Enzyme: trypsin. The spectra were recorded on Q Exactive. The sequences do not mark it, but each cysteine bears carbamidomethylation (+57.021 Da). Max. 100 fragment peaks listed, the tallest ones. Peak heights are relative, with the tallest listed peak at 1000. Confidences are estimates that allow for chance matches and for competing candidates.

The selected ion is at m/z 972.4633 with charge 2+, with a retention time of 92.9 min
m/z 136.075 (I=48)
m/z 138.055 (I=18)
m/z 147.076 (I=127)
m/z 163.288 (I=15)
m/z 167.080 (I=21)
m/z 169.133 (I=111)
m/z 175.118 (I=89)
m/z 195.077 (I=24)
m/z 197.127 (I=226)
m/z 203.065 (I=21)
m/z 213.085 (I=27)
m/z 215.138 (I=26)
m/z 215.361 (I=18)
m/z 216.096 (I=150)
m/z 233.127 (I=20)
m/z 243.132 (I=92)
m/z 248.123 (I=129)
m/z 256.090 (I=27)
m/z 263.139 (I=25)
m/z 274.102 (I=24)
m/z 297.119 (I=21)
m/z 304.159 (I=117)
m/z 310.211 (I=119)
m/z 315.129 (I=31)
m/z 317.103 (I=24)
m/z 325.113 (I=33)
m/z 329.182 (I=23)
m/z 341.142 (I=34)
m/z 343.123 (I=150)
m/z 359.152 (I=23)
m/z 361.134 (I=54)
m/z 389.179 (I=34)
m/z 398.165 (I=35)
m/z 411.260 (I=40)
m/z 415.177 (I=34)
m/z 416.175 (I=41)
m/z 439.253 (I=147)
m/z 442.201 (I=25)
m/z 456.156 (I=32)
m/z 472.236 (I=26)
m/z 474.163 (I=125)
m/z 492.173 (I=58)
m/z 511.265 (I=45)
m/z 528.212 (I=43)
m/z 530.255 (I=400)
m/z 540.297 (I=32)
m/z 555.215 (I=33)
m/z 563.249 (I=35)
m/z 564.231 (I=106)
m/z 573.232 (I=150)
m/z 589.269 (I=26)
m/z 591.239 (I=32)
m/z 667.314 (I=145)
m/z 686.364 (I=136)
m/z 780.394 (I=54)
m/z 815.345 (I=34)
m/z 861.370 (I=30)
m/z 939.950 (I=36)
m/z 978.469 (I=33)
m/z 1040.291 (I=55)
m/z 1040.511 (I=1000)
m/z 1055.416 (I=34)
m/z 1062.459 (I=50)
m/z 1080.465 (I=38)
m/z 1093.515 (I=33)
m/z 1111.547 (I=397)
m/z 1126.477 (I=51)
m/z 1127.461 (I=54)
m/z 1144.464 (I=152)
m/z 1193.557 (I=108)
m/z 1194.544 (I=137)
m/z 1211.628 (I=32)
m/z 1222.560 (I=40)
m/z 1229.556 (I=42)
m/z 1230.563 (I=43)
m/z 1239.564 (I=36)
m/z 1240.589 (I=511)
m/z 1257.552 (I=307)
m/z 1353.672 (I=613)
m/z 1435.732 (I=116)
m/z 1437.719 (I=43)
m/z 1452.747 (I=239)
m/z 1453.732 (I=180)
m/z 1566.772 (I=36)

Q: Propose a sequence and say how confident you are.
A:
  SDGTMVLEAPYLHPEER: 0.99

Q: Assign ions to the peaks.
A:
136.075 → Imm-Y
175.118 → y1
203.065 → b2
215.138 → int. LE-CO
243.132 → int. LE
256.090 → int. DGT-H2O
274.102 → int. DGT
304.159 → y2
343.123 → b4-H2O
361.134 → b4
416.175 → y3-NH3
474.163 → b5-H2O
492.173 → b5
511.265 → int. PYLH
530.255 → y4
563.249 → a6
573.232 → b6-H2O
591.239 → b6
667.314 → y5
780.394 → y6
1040.511 → y8
1111.547 → y9
1240.589 → y10
1353.672 → y11
1452.747 → y12